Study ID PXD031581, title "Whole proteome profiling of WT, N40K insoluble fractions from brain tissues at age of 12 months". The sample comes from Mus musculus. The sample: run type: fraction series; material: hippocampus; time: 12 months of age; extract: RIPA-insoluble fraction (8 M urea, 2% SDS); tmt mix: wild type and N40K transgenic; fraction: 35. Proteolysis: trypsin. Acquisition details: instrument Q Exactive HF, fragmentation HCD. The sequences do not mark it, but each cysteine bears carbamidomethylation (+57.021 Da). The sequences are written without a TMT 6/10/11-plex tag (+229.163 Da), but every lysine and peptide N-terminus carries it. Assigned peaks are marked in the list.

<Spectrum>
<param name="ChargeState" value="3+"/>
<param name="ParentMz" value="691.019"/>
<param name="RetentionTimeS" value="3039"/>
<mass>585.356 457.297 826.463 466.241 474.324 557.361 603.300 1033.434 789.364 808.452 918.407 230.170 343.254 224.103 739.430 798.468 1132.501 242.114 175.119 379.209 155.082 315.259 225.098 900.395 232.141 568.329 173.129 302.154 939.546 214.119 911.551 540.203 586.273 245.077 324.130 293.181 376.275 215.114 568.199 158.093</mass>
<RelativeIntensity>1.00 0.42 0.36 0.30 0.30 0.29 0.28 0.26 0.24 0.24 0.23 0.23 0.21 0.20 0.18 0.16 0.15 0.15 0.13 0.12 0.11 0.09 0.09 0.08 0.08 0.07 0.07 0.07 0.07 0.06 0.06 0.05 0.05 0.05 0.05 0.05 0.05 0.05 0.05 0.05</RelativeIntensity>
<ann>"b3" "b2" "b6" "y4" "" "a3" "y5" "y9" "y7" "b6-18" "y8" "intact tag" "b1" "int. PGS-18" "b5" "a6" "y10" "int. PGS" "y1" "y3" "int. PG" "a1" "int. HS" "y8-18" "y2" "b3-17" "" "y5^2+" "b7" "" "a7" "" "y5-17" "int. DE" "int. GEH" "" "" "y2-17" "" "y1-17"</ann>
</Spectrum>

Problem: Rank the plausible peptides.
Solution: LNQPGSIVDEGEHSFGR
Reliability: high, 99%
Competing matches: -

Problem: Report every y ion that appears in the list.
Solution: y1, y2, y3, y4, y5, y7, y8, y9 and y10.

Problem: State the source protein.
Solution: Rab11 family-interacting protein 2 (Rab11fip2, G3XA57), residues 283 to 299.